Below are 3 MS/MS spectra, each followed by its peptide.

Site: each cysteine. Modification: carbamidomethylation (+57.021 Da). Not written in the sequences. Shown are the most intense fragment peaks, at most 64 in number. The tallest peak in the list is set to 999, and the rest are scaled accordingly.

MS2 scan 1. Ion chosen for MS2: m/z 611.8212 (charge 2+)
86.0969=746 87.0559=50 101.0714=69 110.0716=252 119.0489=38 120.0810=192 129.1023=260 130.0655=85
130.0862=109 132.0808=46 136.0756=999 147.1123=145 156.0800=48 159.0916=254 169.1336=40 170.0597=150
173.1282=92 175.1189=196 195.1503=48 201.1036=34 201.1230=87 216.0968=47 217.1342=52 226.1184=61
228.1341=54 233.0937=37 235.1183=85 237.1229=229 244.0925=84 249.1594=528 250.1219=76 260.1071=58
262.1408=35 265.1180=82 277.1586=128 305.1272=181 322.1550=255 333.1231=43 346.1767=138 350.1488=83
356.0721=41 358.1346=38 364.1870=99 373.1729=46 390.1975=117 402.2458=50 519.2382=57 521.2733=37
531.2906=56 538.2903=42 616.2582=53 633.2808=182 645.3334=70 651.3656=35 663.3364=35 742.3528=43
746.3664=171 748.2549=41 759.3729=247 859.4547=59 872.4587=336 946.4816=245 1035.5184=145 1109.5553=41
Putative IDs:
  LYSLINENEK, 0.99
Modified residues: none; Matched intensity: 54%; Taxon: Plasmodium falciparum; Order not shown by the fragments: N8-E9
Labelled peaks: {"imm Y": 136.0756, "imm L/I": 86.0969, "a2": 249.1594, "y1-H2O": 129.1023, "y8": 946.4816, "y5": 633.2808, "y6": 746.3664, "y1": 147.1123, "b3-H2O": 346.1767, "b2": 277.1586, "y3": 390.1975, "y1-NH3": 130.0862, "b3": 364.1870, "internal SL-CO": 173.1282, "internal SL": 201.1230, "internal NE": 244.0925, "y7": 859.4547, "y4": 519.2382, "internal IN": 228.1341, "y5-NH3": 616.2582, "imm N": 87.0559, "internal NE-CO": 216.0968, "y3-NH3": 373.1729, "y9": 1109.5553, "internal NEN": 358.1346}

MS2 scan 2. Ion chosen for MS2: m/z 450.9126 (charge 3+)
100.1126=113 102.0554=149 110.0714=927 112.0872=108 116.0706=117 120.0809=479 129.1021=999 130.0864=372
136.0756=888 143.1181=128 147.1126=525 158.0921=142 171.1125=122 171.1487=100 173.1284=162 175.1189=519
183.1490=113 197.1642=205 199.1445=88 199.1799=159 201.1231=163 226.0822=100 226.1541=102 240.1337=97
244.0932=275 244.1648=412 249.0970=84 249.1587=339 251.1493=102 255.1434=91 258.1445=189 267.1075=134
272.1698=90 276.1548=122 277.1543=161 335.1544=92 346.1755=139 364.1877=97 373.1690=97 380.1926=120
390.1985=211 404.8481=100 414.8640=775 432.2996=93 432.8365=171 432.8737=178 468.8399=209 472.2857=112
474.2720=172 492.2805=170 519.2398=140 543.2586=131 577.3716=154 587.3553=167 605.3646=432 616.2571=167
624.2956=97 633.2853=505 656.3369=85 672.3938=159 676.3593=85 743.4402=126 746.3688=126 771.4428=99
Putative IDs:
  KLYSLINENEK, 0.99
Modified residues: none; Matched intensity: 41%; Taxon: Plasmodium falciparum; Order not shown by the fragments: K1-S4
Labelled peaks: {"y1-H2O": 129.1021, "imm Y": 136.0756, "y1": 147.1126, "y5": 633.2853, "b5": 605.3646, "y1-NH3": 130.0864, "y3": 390.1985, "y2-H2O": 258.1445, "b4-H2O": 474.2720, "b4": 492.2805, "y5-NH3": 616.2571, "b5-H2O": 587.3553, "a5": 577.3716, "imm E": 102.0554, "y4": 519.2398, "internal LYS-H2O": 346.1755, "y6": 746.3688, "y2": 276.1548, "internal LYS": 364.1877, "y3-NH3": 373.1690}

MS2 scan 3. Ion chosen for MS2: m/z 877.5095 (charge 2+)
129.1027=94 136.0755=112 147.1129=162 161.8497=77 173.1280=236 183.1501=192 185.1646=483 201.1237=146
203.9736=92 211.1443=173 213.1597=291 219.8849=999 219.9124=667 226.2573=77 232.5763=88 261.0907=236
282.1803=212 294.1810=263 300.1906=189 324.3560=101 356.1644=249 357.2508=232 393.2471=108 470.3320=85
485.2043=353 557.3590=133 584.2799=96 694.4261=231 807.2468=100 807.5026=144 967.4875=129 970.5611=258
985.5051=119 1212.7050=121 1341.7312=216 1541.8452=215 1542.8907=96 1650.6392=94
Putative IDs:
  IVSIEEIYLHSLPIK, 0.99
Modified residues: none; Matched intensity: 40%; Taxon: Plasmodium falciparum; Order not shown by the fragments: I1-V2, E6-I7, P13-I14
Labelled peaks: {"a2": 185.1646, "b2": 213.1597, "y8": 970.5611, "y3": 357.2508, "y6": 694.4261, "y11": 1341.7312, "y13": 1541.8452, "b3-H2O": 282.1803, "b3": 300.1906, "y1": 147.1129, "y7": 807.5026, "y5": 557.3590, "y10": 1212.7050, "imm Y": 136.0755, "y1-H2O": 129.1027, "y4": 470.3320}

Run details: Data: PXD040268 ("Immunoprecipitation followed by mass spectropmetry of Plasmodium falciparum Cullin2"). In terms of species, the sample is from Plasmodium falciparum 3D7. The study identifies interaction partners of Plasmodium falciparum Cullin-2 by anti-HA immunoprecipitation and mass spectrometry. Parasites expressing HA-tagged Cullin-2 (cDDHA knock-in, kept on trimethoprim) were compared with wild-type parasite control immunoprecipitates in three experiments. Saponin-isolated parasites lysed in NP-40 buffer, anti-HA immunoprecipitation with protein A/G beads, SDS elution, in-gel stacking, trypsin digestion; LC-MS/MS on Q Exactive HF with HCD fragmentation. enzyme=trypsin. MS instrument: Q Exactive HF | fragmentation: HCD.